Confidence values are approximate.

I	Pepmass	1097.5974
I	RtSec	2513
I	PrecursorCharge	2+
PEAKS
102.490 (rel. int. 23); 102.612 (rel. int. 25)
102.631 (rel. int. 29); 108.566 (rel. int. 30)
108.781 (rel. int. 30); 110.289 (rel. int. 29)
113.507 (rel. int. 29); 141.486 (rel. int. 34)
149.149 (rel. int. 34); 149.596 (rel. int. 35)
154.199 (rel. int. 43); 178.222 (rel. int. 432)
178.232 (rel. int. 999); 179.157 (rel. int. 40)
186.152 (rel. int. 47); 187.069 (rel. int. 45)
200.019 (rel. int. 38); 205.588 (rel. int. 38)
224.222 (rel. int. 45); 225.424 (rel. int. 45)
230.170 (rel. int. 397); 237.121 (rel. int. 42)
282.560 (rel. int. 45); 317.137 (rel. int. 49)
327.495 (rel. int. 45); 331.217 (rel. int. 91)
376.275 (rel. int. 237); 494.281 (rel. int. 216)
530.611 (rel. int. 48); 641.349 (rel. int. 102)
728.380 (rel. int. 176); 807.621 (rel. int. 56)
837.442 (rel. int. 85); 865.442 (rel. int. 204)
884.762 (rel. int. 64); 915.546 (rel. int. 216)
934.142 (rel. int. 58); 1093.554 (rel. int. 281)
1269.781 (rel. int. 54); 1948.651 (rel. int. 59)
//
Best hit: (+229.16)-TYFSHIDVSPGSAQVK(+229.16)
Est. probability: 0.99
Also possible: none
Modifications: a TMT 6/10/11-plex tag on the N-terminus and a TMT 6/10/11-plex tag on K16
Elemental formula: C94[13C]8H158N22[15N]2O29
Monoisotopic mass: 2193.1836 Da
Precursor mass error: -1.5 ppm
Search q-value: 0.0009
Neutral mass: 2193.180 Da
Residues the ladder does not order: I6-D7, V8-S9, P10-V15
Peak identities: whole tag at 230.170, b1+ at 331.217, y1+ at 376.275, b2+ at 494.281, b3+ at 641.349, b4+ at 728.380, a5+ at 837.442, b5+ at 865.442, y7+ at 915.546, b7+ at 1093.554

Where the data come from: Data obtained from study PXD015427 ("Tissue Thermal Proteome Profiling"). In terms of species, the sample is from Rattus norvegicus. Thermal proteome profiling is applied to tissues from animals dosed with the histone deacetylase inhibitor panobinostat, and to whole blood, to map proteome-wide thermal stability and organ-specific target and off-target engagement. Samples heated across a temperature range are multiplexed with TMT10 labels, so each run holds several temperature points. Protease for the digest: trypsin. The mass spectrometer used was Q Exactive, with HCD as the fragmentation method.